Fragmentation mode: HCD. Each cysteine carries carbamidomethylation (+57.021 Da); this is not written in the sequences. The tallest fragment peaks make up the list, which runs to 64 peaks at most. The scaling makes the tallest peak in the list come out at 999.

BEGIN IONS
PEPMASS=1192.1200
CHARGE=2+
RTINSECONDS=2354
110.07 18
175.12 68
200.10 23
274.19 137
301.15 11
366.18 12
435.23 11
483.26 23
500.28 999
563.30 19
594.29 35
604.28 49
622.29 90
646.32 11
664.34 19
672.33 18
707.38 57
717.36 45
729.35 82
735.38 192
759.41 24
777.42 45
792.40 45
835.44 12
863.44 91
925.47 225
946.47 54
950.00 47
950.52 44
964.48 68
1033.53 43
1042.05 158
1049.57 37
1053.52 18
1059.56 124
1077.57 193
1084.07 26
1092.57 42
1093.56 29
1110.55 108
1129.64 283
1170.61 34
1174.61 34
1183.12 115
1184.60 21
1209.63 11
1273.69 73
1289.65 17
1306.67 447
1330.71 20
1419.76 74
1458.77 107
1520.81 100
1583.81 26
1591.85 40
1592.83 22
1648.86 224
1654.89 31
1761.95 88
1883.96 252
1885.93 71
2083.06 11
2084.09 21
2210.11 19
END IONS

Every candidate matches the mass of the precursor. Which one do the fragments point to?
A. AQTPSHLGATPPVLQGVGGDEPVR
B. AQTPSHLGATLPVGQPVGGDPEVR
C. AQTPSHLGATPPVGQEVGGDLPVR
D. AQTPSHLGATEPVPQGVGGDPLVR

B

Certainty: 99%
Annotated peaks: 110.07 = imm H, 175.12 = y1, 200.10 = b2, 274.19 = y2, 301.15 = b3, 435.23 = internal-PSHL, 483.26 = y4-NH3, 500.28 = y4, 563.30 = internal-PSHLGA, 604.28 = b6-H2O, 622.29 = b6, 672.33 = y6, 707.38 = a7, 717.36 = b7-H2O, 729.35 = y7, 735.38 = b7, 792.40 = b8, 835.44 = a9, 863.44 = b9, 925.47 = y9, 946.47 = b10-H2O, 950.00 = y19^2+, 964.48 = b10, 1033.53 = y21-NH3^2+, 1042.05 = y21^2+, 1049.57 = a11, 1053.52 = y10, 1059.56 = b11-H2O, 1077.57 = b11, 1084.07 = y22-NH3^2+, 1092.57 = y22^2+, 1110.55 = y11, 1174.61 = b12, 1183.12 = p-H2O^2+, 1209.63 = y12, 1273.69 = b13, 1289.65 = y13-NH3, 1306.67 = y13, 1330.71 = b14, 1419.76 = y14, 1458.77 = b15, 1520.81 = y15, 1591.85 = y16, 1648.86 = y17, 1654.89 = b17, 1761.95 = y18, 1883.96 = b20